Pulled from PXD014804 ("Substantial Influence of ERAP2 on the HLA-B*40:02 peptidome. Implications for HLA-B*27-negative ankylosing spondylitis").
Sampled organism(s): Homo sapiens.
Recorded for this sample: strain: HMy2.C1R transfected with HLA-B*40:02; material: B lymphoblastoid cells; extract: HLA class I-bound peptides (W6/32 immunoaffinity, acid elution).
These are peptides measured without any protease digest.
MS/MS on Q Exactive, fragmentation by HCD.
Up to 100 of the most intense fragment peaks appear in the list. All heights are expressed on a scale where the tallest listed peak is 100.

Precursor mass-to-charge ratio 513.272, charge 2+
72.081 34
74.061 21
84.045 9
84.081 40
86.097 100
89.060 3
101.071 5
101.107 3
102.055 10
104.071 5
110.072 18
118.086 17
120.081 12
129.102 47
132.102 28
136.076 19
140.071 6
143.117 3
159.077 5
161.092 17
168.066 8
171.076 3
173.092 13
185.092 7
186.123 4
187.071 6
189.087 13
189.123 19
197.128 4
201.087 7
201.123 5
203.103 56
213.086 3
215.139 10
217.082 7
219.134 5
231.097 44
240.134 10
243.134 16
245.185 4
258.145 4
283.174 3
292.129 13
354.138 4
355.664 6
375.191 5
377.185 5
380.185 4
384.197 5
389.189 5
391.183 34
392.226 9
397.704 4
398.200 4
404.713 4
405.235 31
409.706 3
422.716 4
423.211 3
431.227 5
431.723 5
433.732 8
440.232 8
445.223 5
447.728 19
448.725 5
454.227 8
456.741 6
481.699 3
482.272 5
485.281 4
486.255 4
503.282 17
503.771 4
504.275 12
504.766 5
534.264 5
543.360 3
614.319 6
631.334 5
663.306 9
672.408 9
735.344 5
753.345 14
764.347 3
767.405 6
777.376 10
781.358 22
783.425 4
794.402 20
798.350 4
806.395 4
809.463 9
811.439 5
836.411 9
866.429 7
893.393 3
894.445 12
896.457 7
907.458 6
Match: SEHERAAIL - 0.98
Modified residues: none
Calculated monoisotopic mass: 1024.5302 Da
Intensity explained: 31%
Backbone bonds with an ion: 6 of 8
Peak assignments: [(132.102, "y1"), (245.185, "y2"), (543.360, "y5"), (672.408, "y6"), (809.463, "y7"), (405.235, "y7++"), (217.082, "b2"), (354.138, "b3"), (355.664, "b6++"), (781.358, "b7"), (391.183, "b7++"), (894.445, "b8"), (447.728, "b8++"), (189.087, "a2"), (423.211, "int. HER"), (84.045, "imm(E-H2O)"), (86.097, "imm(L/I)"), (102.055, "imm(E)"), (110.072, "imm(H)")]